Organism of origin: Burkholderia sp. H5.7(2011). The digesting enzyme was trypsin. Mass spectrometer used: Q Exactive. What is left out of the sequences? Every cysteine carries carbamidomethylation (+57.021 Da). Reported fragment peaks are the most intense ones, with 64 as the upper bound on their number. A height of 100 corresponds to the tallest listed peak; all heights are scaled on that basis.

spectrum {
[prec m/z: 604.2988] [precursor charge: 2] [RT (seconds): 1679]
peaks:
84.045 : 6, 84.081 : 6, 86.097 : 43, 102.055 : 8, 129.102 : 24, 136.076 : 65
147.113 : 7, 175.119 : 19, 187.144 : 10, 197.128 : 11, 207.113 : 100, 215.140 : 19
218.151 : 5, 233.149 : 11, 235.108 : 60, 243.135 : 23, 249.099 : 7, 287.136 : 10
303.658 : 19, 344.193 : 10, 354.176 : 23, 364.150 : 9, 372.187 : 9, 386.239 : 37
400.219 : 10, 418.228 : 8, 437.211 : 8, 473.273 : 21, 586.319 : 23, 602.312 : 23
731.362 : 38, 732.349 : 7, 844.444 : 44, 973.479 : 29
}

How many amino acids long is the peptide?
11 amino acid residues.

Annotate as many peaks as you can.
y1 +K: 147.113
y2 +A: 218.151
y4 +PA: 386.239
y5 +S: 473.273
y6 +E: 602.312
y7 +E: 731.362
y8 +L: 844.444
y9 +E: 973.479
b2 +AY: 235.108
b3 +E: 364.150
y1-18: 129.102
a2: 207.113
internal EL-28: 215.140
internal EL: 243.135
immonium E-18: 84.045
immonium K-17: 84.081
immonium L/I: 86.097
immonium E: 102.055
immonium Y: 136.076

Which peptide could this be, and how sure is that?
AYELEESPAAK (0.99)

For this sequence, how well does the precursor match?
With a calculated m/z of 604.2957, the error comes to +5.1 ppm.